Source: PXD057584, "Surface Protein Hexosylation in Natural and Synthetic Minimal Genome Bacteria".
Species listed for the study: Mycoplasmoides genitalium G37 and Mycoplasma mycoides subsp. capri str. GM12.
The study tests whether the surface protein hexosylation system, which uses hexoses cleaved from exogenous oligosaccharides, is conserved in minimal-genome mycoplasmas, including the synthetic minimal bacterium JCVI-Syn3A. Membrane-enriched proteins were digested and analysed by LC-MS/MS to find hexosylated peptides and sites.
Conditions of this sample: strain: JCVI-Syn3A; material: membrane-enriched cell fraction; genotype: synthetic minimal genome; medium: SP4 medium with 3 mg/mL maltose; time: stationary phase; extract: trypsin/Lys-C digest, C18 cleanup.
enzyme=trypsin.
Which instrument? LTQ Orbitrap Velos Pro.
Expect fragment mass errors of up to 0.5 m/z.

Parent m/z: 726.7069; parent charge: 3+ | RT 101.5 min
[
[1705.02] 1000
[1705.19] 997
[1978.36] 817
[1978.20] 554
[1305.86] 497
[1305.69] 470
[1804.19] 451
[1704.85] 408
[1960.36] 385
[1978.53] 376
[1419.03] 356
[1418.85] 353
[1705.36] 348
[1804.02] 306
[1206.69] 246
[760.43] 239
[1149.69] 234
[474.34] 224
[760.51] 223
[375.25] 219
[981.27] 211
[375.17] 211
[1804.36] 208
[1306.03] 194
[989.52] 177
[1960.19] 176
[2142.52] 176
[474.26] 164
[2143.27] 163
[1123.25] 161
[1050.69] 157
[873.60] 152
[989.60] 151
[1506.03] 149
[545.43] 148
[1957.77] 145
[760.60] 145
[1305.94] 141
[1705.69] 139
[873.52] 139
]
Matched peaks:
y3	375.25
y4	474.34
y5	545.43
y7	760.43
y8	873.60
y19²⁺	989.52
b10	1050.69
b11	1149.69
b12	1206.69
b13	1305.86
b14	1419.03
b15	1506.03
b17	1705.02
b18	1804.19
y19-H2O	1960.19
y19	1978.36
Best candidate: TVSLNDAYDAVGVISQAVNNK
Confidence: near certain
Not ruled out: none close
PTMs: none
Formula: C93H152N26O34
Monoisotopic mass: 2177.0964 Da
Protein match: Cell division protein FtsZ (ftsZ, A0AAE2EJT1)
Protein positions: 265-285
Measured neutral mass: 2177.099 Da
Stretches of unproven order: T1-V2, S3-A10, N19-K21